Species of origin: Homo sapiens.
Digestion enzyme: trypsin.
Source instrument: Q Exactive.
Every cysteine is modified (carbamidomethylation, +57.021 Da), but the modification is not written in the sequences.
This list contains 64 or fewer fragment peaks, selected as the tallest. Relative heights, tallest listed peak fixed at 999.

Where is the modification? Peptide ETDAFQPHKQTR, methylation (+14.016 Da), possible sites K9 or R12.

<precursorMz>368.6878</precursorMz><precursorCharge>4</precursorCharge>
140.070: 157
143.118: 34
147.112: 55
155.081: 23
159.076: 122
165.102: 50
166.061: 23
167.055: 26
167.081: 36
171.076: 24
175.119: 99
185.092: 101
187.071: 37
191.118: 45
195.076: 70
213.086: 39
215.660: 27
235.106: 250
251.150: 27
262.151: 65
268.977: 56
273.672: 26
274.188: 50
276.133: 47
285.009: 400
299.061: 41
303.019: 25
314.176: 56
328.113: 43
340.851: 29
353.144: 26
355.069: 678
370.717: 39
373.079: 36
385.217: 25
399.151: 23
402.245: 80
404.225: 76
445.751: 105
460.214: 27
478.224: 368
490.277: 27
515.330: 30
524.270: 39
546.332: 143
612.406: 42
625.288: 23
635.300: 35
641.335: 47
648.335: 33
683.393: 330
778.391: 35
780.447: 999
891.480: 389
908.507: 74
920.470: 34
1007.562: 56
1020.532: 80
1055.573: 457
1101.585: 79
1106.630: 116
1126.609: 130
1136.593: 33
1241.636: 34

ETDAFQPHK[Methyl]QTR, modified at K9. Compatible with y1 at 175.119 and y3 at 404.225: K9. Not compatible: R12.

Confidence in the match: 90%
Identified fragments: y1 at 175.12; y3 at 404.23; y4 at 546.33; y4(2+) at 273.67; y5 at 683.39; y6 at 780.45; y7 at 908.51; y8 at 1055.57; y9 at 1126.61; y10 at 1241.64; y7-NH3 at 891.48; y7-H2O(2+) at 445.75; b2-H2O at 213.09; b3-H2O at 328.11; b4-H2O at 399.15; DA-CO internal at 159.08; DA internal at 187.07; FQ internal at 276.13